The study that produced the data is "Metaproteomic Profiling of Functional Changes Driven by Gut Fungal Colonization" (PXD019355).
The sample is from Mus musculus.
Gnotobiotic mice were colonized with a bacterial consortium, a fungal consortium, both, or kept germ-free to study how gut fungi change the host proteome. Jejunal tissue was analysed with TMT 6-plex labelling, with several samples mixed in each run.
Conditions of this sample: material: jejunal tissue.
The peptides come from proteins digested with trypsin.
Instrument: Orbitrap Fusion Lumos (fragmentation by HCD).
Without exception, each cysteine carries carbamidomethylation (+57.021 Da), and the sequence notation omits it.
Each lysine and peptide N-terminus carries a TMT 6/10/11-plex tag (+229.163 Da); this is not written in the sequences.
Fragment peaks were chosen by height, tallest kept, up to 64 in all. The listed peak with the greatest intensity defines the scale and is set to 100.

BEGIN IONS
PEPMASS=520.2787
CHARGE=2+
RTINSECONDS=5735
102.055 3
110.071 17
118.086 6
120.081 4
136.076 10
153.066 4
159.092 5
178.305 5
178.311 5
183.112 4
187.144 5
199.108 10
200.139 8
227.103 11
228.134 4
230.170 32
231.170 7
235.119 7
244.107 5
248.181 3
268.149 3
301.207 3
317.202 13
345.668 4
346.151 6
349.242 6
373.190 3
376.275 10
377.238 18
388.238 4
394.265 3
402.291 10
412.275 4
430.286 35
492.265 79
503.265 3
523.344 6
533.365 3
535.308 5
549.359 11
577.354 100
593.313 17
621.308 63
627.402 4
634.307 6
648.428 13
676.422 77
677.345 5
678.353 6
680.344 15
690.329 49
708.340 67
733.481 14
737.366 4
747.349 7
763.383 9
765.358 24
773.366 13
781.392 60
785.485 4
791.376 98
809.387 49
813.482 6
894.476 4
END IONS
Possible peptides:
* FDESTIV (99%)
Theoretical neutral mass: 1038.5436 Da
Error: -0.8 ppm
Bond coverage: 6 of 6
Protein match: Galectin-2 (Lgals2, Q9CQW5)
Protein positions: 50-56
Protein's organism: Mus musculus
Neutral mass: 1038.543 Da
Termini: one end was not made by the enzyme
Order not fixed by the main ion series: none
Assignments:
102.06  immonium E
118.09  y1
120.08  immonium F
230.17  whole tag
231.17  y2
349.24  a1
377.24  b1
492.27  b2
593.31  a3
621.31  b3
680.34  a4
690.33  b4-H2O
708.34  b4
781.39  a5
791.38  b5-H2O
809.39  b5